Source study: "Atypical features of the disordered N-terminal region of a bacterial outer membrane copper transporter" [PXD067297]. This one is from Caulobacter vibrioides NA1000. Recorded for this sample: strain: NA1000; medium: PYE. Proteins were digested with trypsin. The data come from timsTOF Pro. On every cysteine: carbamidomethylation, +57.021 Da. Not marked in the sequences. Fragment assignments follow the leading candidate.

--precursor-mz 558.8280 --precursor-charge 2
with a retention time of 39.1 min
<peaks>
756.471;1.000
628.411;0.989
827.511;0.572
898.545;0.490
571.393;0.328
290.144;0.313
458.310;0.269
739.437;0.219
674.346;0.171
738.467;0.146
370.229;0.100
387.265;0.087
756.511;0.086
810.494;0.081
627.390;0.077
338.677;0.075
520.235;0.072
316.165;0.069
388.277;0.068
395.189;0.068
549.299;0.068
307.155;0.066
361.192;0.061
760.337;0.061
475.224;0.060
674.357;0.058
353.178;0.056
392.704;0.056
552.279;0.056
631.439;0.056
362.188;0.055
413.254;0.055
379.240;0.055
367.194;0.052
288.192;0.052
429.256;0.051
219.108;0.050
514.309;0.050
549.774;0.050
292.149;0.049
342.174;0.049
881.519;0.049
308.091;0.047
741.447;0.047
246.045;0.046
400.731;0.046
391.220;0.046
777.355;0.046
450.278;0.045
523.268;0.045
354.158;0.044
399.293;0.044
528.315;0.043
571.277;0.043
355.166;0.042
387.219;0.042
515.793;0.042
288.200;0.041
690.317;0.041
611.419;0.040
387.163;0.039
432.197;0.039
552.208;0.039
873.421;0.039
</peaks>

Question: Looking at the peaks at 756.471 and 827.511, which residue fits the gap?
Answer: Difference 71.040, in line with alanine (A) (residue mass 71.037).

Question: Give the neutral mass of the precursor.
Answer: First m/z − 1.00728, then × 2: 1115.641 Da.

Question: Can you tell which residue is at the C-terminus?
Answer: R (arginine).

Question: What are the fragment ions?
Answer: 756.471 is y7; 628.411 is y6; 827.511 is y8; 898.545 is y9; 571.393 is y5; 290.144 is b3; 458.310 is y4; 739.437 is y7-NH3; 370.229 is y7-NH3 2+; 387.265 is y3; 810.494 is y8-NH3; 361.192 is b4; 881.519 is y9-NH3; 288.200 is y2

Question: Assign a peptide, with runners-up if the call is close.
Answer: AFAAQGLAVLR
Posterior probability: 99%
Runners-up: none

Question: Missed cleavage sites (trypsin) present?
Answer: Count: 0.

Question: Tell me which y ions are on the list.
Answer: y2, y3, y4, y5, y6, y7, y8 and y9.

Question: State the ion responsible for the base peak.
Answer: m/z 756.471 corresponds to y7, i.e. the last 7 residues (QGLAVLR), charge 1+.